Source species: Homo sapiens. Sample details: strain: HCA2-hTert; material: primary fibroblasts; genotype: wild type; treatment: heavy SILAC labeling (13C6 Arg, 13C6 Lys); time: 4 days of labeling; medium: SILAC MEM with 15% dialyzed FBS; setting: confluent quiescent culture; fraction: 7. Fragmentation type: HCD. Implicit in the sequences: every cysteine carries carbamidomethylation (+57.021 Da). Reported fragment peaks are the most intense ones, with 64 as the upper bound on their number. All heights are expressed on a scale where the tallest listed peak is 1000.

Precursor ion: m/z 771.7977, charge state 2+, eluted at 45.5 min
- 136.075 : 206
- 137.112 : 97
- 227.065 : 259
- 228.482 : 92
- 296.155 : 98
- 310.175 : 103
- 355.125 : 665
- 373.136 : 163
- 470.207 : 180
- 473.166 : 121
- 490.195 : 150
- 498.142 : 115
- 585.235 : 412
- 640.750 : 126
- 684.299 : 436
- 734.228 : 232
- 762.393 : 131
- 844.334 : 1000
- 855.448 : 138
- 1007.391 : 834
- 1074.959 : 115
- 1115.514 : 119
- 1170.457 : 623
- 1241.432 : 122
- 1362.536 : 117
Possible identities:
- EDQYYCVDCYK (prob. 0.99)
Elemental formula: C66H91N15O24S2
Theoretical neutral mass: 1541.5803 Da
Mass error: +0.4 ppm
Source protein: Four and a half LIM domains protein 1 (FHL1, Q13642)
Position in protein: 204-214
Observed mass: 1541.581 Da
Residues the ladder does not order: E1-Q3, Y10-K11
Assigned peaks: 136.075 Y immonium; 227.065 b2-H2O; 310.175 y2; 355.125 b3-H2O; 373.136 b3; 470.207 y3; 585.235 y4; 640.750 y9-H2O++; 684.299 y5; 844.334 y6; 1007.391 y7; 1170.457 y8